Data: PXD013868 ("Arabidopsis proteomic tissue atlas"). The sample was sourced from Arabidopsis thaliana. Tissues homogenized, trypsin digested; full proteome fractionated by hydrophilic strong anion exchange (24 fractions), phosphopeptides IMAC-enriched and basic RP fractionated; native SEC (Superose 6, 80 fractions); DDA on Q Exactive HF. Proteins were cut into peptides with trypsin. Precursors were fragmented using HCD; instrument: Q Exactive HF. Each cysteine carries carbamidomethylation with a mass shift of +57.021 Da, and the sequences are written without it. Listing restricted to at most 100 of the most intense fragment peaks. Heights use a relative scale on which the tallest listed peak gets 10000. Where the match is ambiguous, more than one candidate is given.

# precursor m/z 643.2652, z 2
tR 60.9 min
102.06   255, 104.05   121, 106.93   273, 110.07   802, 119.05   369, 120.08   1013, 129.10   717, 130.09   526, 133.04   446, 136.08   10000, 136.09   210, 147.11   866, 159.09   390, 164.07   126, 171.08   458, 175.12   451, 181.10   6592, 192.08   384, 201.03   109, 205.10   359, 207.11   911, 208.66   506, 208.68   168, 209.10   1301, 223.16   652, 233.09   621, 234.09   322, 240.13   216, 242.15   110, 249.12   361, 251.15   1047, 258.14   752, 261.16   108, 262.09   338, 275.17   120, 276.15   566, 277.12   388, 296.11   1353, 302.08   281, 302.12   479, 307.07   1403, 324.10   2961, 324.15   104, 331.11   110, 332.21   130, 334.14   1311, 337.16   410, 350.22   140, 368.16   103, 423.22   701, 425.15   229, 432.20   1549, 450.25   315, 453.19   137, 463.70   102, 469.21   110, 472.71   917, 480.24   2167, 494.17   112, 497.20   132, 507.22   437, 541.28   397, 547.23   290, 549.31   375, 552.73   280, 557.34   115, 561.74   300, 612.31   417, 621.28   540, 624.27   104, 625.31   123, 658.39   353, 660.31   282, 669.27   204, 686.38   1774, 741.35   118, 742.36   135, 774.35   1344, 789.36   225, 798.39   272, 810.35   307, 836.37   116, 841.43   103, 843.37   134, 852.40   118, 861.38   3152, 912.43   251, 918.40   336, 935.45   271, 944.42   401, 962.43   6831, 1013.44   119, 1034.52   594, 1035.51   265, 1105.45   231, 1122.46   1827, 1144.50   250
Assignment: YCTSMYGFEK
How sure: 99%
Molecular formula: C57H80N12O18S2; Theoretical neutral mass: 1284.5155 Da; Share of listed intensity explained: 58%; Bond coverage: 8 of 9; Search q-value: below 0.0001; Source protein: Serine/threonine-protein phosphatase 7 (PP7, Q9FN02); Location: 150-159; Measured neutral mass: 1284.516 Da
Labelled peaks:
  102.06 Imm-E
  104.05 Imm-M
  120.08 Imm-F
  129.10 y1-H2O
  130.09 y1-NH3
  133.04 Imm-C(cam)
  136.08 Imm-Y
  147.11 y1
  205.10 int GF
  234.09 int CT-CO
  249.12 int FE-CO
  258.14 y2-H2O
  262.09 int CT
  276.15 y2
  277.12 int FE
  296.11 a2
  324.10 b2
  334.14 int GFE
  368.16 int YGF
  423.22 y3
  425.15 b3
  472.71 y8-H2O++
  480.24 y4
  494.17 b4-H2O
  497.20 int YGFE
  552.73 y9-H2O++
  561.74 y9++
  774.35 y6
  843.37 y7-H2O
  861.38 y7
  944.42 y8-H2O
  962.43 y8
  1122.46 y9
Further peaks fit a co-eluting peptide: AHQLVMDGYNWAHEQK/3 at m/z 642.97, with b2 209.10, y2 275.17, b3 337.16, b4 450.25, y4 541.28, b5 549.31, y5 612.31, y6 798.39, b8 852.40, y7 912.43